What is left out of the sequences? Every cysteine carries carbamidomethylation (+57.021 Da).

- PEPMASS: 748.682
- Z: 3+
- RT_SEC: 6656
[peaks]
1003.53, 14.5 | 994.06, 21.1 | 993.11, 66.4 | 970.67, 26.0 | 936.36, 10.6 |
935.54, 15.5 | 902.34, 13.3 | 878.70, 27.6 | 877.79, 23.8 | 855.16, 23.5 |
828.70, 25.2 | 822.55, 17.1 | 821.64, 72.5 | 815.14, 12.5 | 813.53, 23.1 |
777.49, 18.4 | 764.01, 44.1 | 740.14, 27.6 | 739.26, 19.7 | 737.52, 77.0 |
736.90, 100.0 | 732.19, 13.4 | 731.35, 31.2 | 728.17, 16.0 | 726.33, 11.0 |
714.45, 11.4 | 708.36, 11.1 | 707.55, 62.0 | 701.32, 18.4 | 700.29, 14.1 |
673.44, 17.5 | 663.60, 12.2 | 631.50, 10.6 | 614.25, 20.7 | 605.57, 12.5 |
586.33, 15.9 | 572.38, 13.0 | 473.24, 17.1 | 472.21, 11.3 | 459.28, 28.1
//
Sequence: QMDDIDIWSHTNDTIGQVR
Probability: 0.99
Elemental formula: C94H146N28O34S
Calculated mass: 2243.0277 Da
Backbone bonds with an ion: 11 of 18
Neutral mass: 2243.024 Da
Assignments: {"y4": 459.28, "b4-H2O or y12^3": 472.21, "y5": 572.38, "y11^2": 614.25, "y6": 673.44, "b6-H2O or y18-H2O^3": 700.29, "b6-NH3": 701.32, "y12^2": 707.55, "y13^2": 764.01, "b13-H2O^2": 777.49, "y14^2": 821.64, "y8": 902.34, "y16^2": 935.54, "y17^2": 993.11, "y9": 1003.53}

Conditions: The sample was prepared from Magallana gigas. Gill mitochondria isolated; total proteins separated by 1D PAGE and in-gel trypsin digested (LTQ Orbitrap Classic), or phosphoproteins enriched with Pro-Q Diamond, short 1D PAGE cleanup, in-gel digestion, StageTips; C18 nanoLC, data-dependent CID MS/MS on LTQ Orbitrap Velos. Digestion was done with trypsin. MS/MS fragmentation: CID. Low-resolution MS/MS; allow 0.5 m/z on fragment masses.